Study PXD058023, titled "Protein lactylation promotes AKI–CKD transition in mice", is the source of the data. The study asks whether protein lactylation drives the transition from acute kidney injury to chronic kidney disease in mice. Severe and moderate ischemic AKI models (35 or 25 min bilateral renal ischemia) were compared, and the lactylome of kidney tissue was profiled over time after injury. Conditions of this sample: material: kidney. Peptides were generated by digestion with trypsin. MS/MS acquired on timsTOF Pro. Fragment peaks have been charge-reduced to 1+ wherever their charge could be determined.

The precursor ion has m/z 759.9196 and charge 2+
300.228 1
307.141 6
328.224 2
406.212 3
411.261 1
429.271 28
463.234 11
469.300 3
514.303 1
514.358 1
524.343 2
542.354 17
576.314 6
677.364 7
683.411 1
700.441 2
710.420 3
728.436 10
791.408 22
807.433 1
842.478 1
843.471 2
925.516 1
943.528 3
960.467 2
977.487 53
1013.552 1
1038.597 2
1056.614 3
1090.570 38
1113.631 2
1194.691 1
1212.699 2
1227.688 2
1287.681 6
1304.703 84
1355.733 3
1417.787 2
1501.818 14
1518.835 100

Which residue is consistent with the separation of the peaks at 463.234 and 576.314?
A residue mass of 113.084, that of leucine or isoleucine (L/I), matches the observed gap of 113.080.

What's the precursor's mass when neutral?
Result 1517.825 Da; calc: (m/z − 1.00728) × 2.

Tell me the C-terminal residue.
Lysine, symbol K.

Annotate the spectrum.
int. IK[+86.0368]-CO (300.228), y(2) (307.141), int. IK[+86.0368] (328.224), y(3) (406.212), b(3)-H2O (411.261), b(3) (429.271), y(4) (463.234), int. K[+86.0368]LW (514.303), a(4) (514.358), b(4)-H2O (524.343), b(4) (542.354), y(5) (576.314), y(6) (677.364), a(5) (700.441), b(5)-H2O (710.420), b(5) (728.436), y(7) (791.408), b(6) (842.478), b(7)-H2O (925.516), b(7) (943.528), y(8)-NH3 (960.467), y(8) (977.487), b(8)-H2O (1038.597), b(8) (1056.614), y(9) (1090.570), b(9) (1113.631), b(10)-H2O (1194.691), b(10) (1212.699), y(10)-NH3 (1287.681), y(10) (1304.703), y(11) (1417.787), p (1518.835)

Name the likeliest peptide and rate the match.
TIK[+86.0368]LWNTLGVC[+57.0215]K, 90%

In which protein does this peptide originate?
Small ribosomal subunit protein RACK1 (Rack1, P68040), residues 128 to 139.